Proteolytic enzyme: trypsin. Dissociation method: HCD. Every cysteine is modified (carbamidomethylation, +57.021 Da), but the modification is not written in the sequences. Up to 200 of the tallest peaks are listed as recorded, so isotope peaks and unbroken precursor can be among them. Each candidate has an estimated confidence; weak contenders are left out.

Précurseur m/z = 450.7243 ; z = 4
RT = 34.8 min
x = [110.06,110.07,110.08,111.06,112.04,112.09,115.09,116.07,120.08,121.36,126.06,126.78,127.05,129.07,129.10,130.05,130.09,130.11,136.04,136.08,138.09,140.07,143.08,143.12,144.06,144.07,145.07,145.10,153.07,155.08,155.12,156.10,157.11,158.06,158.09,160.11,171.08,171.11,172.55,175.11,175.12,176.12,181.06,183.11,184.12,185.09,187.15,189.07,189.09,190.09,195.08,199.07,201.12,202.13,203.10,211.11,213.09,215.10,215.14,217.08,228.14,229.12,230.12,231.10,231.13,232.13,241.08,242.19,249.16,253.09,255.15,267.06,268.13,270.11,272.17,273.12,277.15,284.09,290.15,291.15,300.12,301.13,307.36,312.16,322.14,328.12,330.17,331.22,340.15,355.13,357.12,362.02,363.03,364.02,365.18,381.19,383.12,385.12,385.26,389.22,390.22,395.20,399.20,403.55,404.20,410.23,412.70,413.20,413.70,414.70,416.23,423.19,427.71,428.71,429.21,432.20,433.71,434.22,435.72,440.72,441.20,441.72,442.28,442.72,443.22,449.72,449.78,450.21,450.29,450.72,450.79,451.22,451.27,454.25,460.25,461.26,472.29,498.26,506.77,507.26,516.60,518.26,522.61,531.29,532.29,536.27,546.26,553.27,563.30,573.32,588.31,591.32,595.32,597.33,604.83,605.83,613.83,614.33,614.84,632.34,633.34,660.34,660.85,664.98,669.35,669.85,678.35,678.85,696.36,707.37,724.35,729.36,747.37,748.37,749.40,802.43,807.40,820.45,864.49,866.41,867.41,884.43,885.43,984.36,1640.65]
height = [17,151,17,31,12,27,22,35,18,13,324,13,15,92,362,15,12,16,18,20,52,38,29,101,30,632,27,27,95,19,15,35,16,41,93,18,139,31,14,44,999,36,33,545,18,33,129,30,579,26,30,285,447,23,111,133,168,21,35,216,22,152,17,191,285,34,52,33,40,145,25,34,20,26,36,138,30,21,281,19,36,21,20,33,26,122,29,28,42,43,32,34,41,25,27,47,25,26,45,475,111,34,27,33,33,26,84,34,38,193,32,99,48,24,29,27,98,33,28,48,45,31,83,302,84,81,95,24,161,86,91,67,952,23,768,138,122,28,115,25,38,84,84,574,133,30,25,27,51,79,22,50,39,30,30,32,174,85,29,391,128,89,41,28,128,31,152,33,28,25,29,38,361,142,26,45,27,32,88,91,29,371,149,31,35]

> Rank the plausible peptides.
* DTEVETLKHDTAAVDR: high

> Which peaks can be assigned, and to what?
110.07,imm H
112.09,imm R-NH3
115.09,int AA-CO
143.08,int AA
143.12,int AV-CO
157.11,y1-H2O
158.09,y1-NH3
171.11,int AV
175.12,y1
176.12,y1 13C
187.15,int TL-CO
189.09,a2
190.09,a2 13C
199.07,b2-H2O
201.12,int EV-CO
202.13,int EV-CO 13C
203.10,int TE-CO
211.11,int EV-H2O
213.09,int TE-H2O
215.10,int VD
215.14,int TL
217.08,b2
229.12,int EV
230.12,int EV 13C
231.10,int TE
242.19,int LK
253.09,int HD
273.12,y2-NH3
290.15,y2
291.15,y2 13C
312.16,int TEV-H2O
328.12,b3-H2O
330.17,int TEV
365.18,y7-H2O++
381.19,int KHD
389.22,y3
390.22,y3 13C
433.71,y8-H2O++
434.22,y8-H2O++ 13C
442.72,y8++
443.22,y8++ 13C
460.25,y4
461.26,y4 13C
506.77,y9++
518.26,b9-H2O++
531.29,y5
532.29,y5 13C
563.30,y10++
604.83,y11-H2O++
613.83,y11++
632.34,y6
633.34,y6 13C
669.35,y12-H2O++
669.85,y12-H2O++ 13C
678.35,y12++
678.85,y12++ 13C
729.36,y7-H2O
747.37,y7
748.37,y7 13C
866.41,y8-H2O
867.41,y8-NH3
884.43,y8
885.43,y8 13C

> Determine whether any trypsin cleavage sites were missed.
Missed sites: 1, after K8.

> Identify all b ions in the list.
b2.